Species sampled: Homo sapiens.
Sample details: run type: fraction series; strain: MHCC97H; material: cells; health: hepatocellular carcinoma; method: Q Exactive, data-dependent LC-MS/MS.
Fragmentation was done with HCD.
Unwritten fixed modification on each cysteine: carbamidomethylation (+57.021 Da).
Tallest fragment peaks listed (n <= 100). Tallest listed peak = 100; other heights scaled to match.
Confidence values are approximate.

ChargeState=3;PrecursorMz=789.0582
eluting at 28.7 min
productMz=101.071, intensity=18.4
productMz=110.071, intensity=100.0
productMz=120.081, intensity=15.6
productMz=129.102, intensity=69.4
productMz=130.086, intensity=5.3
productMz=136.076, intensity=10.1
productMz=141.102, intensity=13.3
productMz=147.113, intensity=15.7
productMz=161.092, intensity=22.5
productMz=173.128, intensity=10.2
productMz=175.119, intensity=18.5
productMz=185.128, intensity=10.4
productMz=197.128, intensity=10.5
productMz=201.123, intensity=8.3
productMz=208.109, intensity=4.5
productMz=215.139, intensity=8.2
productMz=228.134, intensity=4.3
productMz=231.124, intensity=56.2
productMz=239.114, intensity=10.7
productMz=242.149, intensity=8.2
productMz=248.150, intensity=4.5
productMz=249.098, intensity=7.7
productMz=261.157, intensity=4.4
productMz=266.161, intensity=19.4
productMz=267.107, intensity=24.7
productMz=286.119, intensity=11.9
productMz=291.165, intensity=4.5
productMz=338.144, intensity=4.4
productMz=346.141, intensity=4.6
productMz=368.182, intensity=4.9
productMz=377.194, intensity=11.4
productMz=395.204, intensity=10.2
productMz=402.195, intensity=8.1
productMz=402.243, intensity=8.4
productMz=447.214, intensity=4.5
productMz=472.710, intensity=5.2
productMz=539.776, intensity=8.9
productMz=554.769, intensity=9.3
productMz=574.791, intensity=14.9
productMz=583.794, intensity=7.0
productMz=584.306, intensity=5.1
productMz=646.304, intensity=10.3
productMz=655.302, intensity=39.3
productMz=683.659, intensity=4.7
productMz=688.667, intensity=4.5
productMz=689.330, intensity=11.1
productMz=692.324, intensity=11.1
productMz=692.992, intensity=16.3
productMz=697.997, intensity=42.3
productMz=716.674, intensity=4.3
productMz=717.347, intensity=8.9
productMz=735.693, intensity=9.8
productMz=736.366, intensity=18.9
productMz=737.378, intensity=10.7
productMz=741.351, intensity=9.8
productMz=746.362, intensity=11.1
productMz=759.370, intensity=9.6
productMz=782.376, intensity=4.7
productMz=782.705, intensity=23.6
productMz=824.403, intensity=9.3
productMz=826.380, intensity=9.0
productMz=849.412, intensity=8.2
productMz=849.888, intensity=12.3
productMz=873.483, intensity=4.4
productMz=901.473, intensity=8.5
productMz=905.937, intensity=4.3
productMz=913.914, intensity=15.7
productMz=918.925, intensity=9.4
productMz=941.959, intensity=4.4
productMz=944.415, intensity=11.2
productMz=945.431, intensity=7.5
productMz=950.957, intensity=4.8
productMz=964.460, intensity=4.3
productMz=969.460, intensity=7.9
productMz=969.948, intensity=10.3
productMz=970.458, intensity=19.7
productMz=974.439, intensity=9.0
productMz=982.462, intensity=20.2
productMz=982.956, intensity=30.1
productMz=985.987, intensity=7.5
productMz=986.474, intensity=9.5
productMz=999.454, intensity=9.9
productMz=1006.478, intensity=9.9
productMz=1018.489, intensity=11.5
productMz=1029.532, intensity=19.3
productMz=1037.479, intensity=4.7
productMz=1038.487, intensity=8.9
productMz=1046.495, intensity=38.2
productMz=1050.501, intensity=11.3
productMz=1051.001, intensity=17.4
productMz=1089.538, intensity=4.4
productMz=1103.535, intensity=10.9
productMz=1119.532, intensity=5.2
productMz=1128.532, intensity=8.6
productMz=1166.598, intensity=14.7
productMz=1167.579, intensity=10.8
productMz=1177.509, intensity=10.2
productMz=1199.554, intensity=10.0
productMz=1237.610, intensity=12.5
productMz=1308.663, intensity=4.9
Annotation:
110.071: imm H
1046.495: b18^2+
982.956: b17^2+ isotope
161.092: y2
982.462: b17^2+
266.161: b2
1029.532: y9
101.071: imm Q
1051.001: y19^2+ isotope
120.081: imm F
574.791: y10-H2O^2+
1166.598: y10
377.194: b3-H2O
1050.501: y19^2+
944.415: b8
746.362: y20^3+
395.204: b3
1128.532: b10
901.473: y8
985.987: y18^2+
583.794: y10^2+
472.710: b8^2+
1308.663: y12
1037.479: b18-H2O^2+
248.150: b2-H2O
941.959: y17-NH3^2+
338.144: internal HEA
Best hit: KHEAFESDLAAHQDRVEQIAA
Probability correct: 99%
Formula: C101H157N31O35 | Precursor error: +2.9 ppm | Bonds covered: 12 of 20